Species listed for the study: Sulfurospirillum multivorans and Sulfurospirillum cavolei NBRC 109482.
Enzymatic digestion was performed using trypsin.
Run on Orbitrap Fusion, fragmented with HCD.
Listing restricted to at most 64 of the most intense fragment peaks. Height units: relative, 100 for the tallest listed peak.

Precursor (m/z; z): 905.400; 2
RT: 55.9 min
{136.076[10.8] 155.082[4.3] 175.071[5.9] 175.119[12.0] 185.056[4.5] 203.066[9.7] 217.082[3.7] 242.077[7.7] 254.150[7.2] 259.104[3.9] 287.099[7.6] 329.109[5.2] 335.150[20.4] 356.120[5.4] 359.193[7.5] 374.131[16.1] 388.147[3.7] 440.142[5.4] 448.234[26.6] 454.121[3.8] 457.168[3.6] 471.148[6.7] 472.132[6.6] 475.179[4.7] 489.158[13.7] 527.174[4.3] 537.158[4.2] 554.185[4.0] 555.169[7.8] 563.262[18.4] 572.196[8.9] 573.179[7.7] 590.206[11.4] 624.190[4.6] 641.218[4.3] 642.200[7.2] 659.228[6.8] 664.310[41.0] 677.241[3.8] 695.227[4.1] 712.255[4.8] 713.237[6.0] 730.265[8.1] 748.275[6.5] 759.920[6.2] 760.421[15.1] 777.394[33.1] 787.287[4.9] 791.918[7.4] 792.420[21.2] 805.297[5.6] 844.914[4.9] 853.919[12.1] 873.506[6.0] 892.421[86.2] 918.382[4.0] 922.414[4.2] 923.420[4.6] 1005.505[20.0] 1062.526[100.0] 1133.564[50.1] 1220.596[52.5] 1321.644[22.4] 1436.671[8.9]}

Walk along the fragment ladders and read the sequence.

For the precursor at m/z 905.400 in charge state 2+, the neutral mass is 1808.785 Da.

The y ions, taken from the C-terminus, build up from water plus a proton (19.018):
y1 175.119: +156.101 = R
y2 335.150: +160.031 = C(+57.02)
y3 448.234: +113.084 = L/I
y4 563.262: +115.028 = D
y5 664.310: +101.048 = T
y6 777.394: +113.084 = L/I
y7 892.421: +115.027 = D
y8 1005.505: +113.084 = L/I
y9 1062.526: +57.021 = G
y10 1133.564: +71.038 = A
y11 1220.596: +87.032 = S
y12 1321.644: +101.048 = T
y13 1436.671: +115.027 = D
Between the last y ion and the whole peptide (MH+): 373.12 = residues not identified by this step

Start at 1.007 (a proton) and follow the b series from the N-terminus:
b2 203.066: +202.059 = tentatively A + M, or D + S, order unknown
b4 374.131: +171.065 = tentatively G + N, order unknown
b5 489.158: +115.027 = D
b6 590.206: +101.048 = T
b7 677.241: +87.035 = S
b8 748.275: +71.034 = A
b9 805.297: +57.022 = G
b10 918.382: +113.085 = L/I

From these steps alone: (202.059 Da)(171.065 Da)DTSAGLDLTDLC[+57.0215]R. Mass does not tell L from I, so L stands for either.

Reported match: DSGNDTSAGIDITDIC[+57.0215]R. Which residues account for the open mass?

DS weighs 202.059, for the gap of 202.059.
GN weighs 171.064, for the gap of 171.065.
Whole peptide: calculated 1808.785 Da, measured 1808.785.

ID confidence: confident, 99%
What each peak is:
- 175.119: y1
- 335.150: y2
- 448.234: y3
- 563.262: y4
- 664.310: y5
- 777.394: y6
- 892.421: y7
- 1005.505: y8
- 1062.526: y9
- 1133.564: y10
- 1220.596: y11
- 1321.644: y12
- 1436.671: y13
- 203.066: b2
- 374.131: b4
- 489.158: b5
- 590.206: b6
- 677.241: b7
- 748.275: b8
- 805.297: b9
- 918.382: b10
- 185.056: b2-H2O
- 242.077: b3-H2O
- 356.120: b4-H2O
- 471.148: b5-H2O
- 472.132: b5-NH3
- 572.196: b6-H2O
- 573.179: b6-NH3
- 659.228: b7-H2O
- 730.265: b8-H2O
- 787.287: b9-H2O
- 175.071: a2
- 217.082: int. DT
- 259.104: int. SGN
- 287.099: int. GND
- 388.147: int. GNDT